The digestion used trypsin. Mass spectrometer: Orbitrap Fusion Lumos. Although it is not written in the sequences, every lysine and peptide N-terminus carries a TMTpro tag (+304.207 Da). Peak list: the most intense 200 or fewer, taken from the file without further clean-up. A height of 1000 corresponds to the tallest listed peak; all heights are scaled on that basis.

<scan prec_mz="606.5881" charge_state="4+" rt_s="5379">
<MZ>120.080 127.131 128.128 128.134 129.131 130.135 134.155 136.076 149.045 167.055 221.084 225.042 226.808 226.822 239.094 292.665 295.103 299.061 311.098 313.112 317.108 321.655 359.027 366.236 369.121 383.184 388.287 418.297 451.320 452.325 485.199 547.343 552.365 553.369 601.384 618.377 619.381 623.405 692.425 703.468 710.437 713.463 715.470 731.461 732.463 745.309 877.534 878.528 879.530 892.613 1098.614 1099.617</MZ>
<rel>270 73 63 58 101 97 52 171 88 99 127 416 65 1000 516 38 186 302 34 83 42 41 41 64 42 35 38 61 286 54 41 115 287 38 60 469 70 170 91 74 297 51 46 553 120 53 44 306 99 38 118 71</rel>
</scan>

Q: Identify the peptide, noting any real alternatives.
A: LEALFYGLGSDGSVSATK
ID confidence: firm
Next best: n/a

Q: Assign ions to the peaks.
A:
| m/z | ion |
|---|---|
| 731.461 | b4 |
| 618.377 | b3 |
| 878.528 | b5 |
| 710.437 | y4 |
| 552.365 | y2 |
| 451.320 | y1 |
| 120.080 | immonium F |
| 136.076 | immonium Y |
| 623.405 | y3 |
| 732.463 | b4 13C |
| 1098.614 | b7 |
| 547.343 | b2 |
| 129.131 | reporter |
| 879.530 | b5 13C |
| 130.135 | reporter |
| 692.425 | y4-H2O |
| 703.468 | a4 |
| 127.131 | reporter |
| 1099.617 | b7 13C |
| 619.381 | b3 13C |
| 128.128 | reporter |
| 418.297 | b1 |
| 128.134 | reporter |
| 452.325 | y1 13C |
| 134.155 | reporter |
| 317.108 | int. GSDG |
| 553.369 | y2 13C |

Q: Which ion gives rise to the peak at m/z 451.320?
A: m/z 451.320 represents y1, namely the last residue (K), charge 1+.

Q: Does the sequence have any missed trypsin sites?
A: No.

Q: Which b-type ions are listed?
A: b1, b2, b3, b4, b5 and b7.